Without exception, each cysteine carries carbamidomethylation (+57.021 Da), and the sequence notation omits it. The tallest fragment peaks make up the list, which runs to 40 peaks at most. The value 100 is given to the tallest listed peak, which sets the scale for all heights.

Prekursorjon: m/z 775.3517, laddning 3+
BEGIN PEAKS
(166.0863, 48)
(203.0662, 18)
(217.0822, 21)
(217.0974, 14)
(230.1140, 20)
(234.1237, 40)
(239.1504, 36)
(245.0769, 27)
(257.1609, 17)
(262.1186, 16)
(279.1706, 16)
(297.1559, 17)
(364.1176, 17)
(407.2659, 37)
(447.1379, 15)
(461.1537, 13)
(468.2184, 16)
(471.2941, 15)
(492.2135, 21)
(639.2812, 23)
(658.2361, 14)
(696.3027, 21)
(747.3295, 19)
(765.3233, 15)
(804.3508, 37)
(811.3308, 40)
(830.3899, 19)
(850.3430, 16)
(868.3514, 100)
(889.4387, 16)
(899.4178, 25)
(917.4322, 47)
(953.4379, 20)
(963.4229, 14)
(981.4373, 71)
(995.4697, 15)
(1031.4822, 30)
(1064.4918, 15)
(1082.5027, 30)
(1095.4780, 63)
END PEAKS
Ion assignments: y1 at 166.0863, y2 at 279.1706, y3 at 407.2659, y8 at 995.4697, y9 at 1082.5027, b4 at 492.2135, b5 at 639.2812, b6 at 696.3027, b7 at 811.3308, b8 at 868.3514, b9 at 981.4373, b10 at 1095.4780, y9-H2O at 1064.4918, b7-CH4SO at 747.3295, b8-CH4SO at 804.3508, b8-H2O at 850.3430, b9-CH4SO at 917.4322, b9-H2O at 963.4229, b10-CH4SO at 1031.4822, a9 at 953.4379, int. SD at 203.0662, int. DT at 217.0822, int. TQ at 230.1140, int. NF-CO at 234.1237, int. DE at 245.0769, int. QK at 257.1609, int. NF at 262.1186, int. SM[Oxidation]E at 364.1176, int. SDED at 447.1379, int. DEDT at 461.1537, int. TQKL at 471.2941
Proposed sequence: KSM[Oxidation]EFGDGINFSDEDTQKLF
Conf.: 0.99
Modified residues: oxidation on M3; Matched intensity: 84%; Backbone bonds with an ion: 12 of 19; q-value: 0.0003; Order not shown by the fragments: K1-E4, D13-Q17

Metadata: The biological material was derived from Caenorhabditis elegans. Experimental condition: strain: syp-4::ha(ie29); gfp::cosa-1(meIs8); genotype: HA-tagged SYP-4, GFP-tagged COSA-1; material: meiotic nuclei from germline; time: young adult (48 hours after L1); medium: peptone-enriched nematode growth medium with E. coli OP50; treatment: bait: anti-HA antibody (SYP-4::HA); extract: anti-HA immunoprecipitation, in-gel digestion. Digest: chymotrypsin.